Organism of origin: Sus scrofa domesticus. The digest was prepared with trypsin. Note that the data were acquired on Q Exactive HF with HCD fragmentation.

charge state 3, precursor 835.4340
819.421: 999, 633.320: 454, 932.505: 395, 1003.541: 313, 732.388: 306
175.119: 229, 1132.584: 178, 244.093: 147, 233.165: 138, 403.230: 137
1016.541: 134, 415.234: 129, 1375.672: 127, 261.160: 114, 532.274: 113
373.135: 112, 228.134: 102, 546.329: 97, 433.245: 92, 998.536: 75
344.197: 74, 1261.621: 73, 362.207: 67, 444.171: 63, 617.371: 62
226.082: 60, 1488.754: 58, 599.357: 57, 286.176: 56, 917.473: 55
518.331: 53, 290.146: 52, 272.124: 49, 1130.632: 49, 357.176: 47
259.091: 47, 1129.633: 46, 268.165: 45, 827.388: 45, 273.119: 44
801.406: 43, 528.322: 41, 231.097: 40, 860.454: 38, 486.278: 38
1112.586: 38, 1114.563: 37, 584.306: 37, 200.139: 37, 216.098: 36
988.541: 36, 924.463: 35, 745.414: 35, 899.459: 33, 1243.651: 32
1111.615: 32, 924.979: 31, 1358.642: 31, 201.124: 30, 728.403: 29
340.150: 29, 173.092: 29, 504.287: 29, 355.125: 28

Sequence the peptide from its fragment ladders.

With a charge of 3+, the precursor at m/z 835.4340 amounts to 2503.280 Da as a neutral molecule.

With water plus a proton (19.018) as the starting point, the y ladder from the C-terminus reads:
y1 175.119: +156.101 = R
y2 290.146: +115.027 = D
y3 403.230: +113.084 = L/I
y4 532.274: +129.044 = E
y5 633.320: +101.046 = T
y6 732.388: +99.068 = V
y7 819.421: +87.033 = S
y8 932.505: +113.084 = L/I
y9 1003.541: +71.036 = A
y10 1132.584: +129.043 = E
y11 1261.621: +129.037 = E
y12 1375.672: +114.051 = N
y13 1488.754: +113.082 = L/I
The gap from the last y ion to the whole peptide (MH+) is 1015.53, which corresponds to an unassigned stretch

Reading from the N-terminal end, the b series starts at a proton (1.007):
b2 261.160: +260.153 = a gap that fits F + L/I (order open)
b3 362.207: +101.047 = T
b4 433.245: +71.038 = A
b5 546.329: +113.084 = L/I
b6 617.371: +71.042 = A
b8 860.454: +243.083 = a gap that fits D + Q, or E + N, or G + W (order open)
b9 917.473: +57.019 = G
b10 1016.541: +99.068 = V
b11 1129.633: +113.092 = L/I

Sequence with mass gaps: {260.153}TALA{243.083}GVLNEEALSVTELDR. L = Leu or Ile.

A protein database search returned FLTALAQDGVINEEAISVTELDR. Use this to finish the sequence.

FL accounts for the 260.153 gap (calc. 260.152).
QD accounts for the 243.083 gap (calc. 243.086).
Its calculated mass is 2503.281 Da, and the precursor gives 2503.280.

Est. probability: 99%
Assigned peaks:
175.119: y1
290.146: y2
403.230: y3
532.274: y4
633.320: y5
732.388: y6
819.421: y7
932.505: y8
1003.541: y9
1132.584: y10
1261.621: y11
1375.672: y12
1488.754: y13
261.160: b2
362.207: b3
433.245: b4
546.329: b5
617.371: b6
860.454: b8
917.473: b9
1016.541: b10
1129.633: b11
273.119: y2-NH3
801.406: y7-H2O
1358.642: y12-NH3
344.197: b3-H2O
415.234: b4-H2O
528.322: b5-H2O
599.357: b6-H2O
728.403: b7-NH3
899.459: b9-H2O
998.536: b10-H2O
1111.615: b11-H2O
233.165: a2
518.331: a5
988.541: a10
173.092: internal TA
200.139: internal IN-CO
201.124: internal IS
216.098: internal QD-CO
228.134: internal IN
231.097: internal TE
244.093: internal QD
259.091: internal EE
268.165: internal LTA-H2O
272.124: internal DGV
286.176: internal LTA
355.125: internal NEE-H2O
357.176: internal INE
373.135: internal NEE
444.171: internal NEEA
1130.632: b11 isotope